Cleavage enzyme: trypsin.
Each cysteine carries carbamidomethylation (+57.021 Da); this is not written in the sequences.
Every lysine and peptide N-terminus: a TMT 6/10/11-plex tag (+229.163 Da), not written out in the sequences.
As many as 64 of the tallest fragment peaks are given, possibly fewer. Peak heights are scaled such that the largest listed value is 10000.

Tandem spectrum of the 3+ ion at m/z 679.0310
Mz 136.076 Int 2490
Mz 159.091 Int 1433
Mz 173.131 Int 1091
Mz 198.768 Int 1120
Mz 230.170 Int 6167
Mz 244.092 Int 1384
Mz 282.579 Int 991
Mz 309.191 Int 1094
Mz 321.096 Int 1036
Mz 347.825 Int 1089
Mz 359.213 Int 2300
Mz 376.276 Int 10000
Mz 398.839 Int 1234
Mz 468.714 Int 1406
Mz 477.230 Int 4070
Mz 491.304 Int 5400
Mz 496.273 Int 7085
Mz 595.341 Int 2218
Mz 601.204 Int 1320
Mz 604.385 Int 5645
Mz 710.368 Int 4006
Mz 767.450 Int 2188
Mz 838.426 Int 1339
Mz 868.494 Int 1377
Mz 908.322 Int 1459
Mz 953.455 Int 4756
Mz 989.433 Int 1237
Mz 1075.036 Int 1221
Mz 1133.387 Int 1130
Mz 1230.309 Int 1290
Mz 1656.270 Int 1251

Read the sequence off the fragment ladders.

With m/z 679.0310 and charge 3+, the precursor has a neutral mass of 2034.071 Da.

y series, read from the C-terminus, starting from water plus a proton (19.018):
y1 376.276: +357.258 = K(+229.16)
y2 491.304: +115.028 = D
y3 604.385: +113.081 = L/I
y4 767.450: +163.065 = Y
y5 868.494: +101.044 = T
Final y -> MH+: 1166.58 = an open gap

The b-ion series, read from the N-terminus, with a start of 1.007 (one proton):
b1 359.213: +358.206 = E with the terminal +229.16
b2 496.273: +137.060 = H
b3 595.341: +99.068 = V
b4 710.368: +115.027 = D
b5 838.426: +128.058 = Q
b6 953.455: +115.029 = D

The complement of y 868.494 lies 214.14 from b 953.455: a mass that would fit L/I + T

From these steps alone: EHVDQD<gap 214.14>TYLDK. Read L as L or I.

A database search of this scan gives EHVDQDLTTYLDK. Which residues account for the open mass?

214.14: LT, 214.132 by calculation
Peptide mass: 2034.068 Da (calculated).

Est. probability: 0.99
Labelled peaks: 136.076: immonium Y | 230.170: cleaved tag | 244.092: internal DQ | 359.213: b1 | 376.276: y1 | 468.714: b6-NH3++ | 477.230: b6++ | 491.304: y2 | 496.273: b2 | 595.341: b3 | 604.385: y3 | 710.368: b4 | 767.450: y4 | 838.426: b5 | 868.494: y5 | 953.455: b6